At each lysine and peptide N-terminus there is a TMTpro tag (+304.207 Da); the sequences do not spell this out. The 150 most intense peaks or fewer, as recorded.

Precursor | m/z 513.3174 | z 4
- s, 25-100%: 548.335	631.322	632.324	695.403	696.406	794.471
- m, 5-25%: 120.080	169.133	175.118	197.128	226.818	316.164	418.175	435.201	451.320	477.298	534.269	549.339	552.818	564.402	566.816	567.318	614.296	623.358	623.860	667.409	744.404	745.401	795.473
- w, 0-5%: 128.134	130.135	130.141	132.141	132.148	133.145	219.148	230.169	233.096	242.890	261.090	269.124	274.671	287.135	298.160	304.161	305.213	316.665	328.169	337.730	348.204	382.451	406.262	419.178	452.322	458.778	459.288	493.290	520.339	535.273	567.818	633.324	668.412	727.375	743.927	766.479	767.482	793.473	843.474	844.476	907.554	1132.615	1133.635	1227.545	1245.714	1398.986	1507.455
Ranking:
1. RVNEISELLQIK | 90%
Chemical formula: C79[13C]14H162N20[15N]4O26
Theoretical neutral mass: 2049.2443 Da
Backbone bonds with an ion: 5 of 11
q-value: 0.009
Protein match: ABC-type maltose transport, ATP binding protein (malK, Q6MNM2)
Location: 113-124
Matched peaks: 566.816 b7++, 623.358 b8++, 451.320 y1, 567.318 b7++ isotope, 623.860 b8++ isotope, 564.402 y2, 130.135 tag reporter, 567.818 b7++ 2nd isotope, 132.148 tag reporter, 130.141 tag reporter, 132.141 tag reporter, 133.145 tag reporter, 458.778 b5++, 1132.615 b7, 128.134 tag reporter, 452.322 y1 isotope, 493.290 b6-H2O++, 305.213 intact tag, 743.927 b10++, 1245.714 b8
Likely also present: TAAFVIPVMER, charge 3, m/z 513.30; its peaks: 175.118 y1, 304.161 y2, 435.201 y3, 477.298 b2, 534.269 y4, 548.335 b3, 631.322 y5, 695.403 b4, 744.404 y6, 794.471 b5, 843.474 y7, 907.554 b6

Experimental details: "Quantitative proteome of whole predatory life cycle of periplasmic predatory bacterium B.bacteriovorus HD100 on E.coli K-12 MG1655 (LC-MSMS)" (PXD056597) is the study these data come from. The material is from Bdellovibrio bacteriovorus HD100. Sample conditions: strain: HD100 and K-12 MG1655; material: cell pellet; genotype: wild type; medium: Ca/HEPES buffer. Digest: trypsin. Instrument: Orbitrap Fusion Lumos.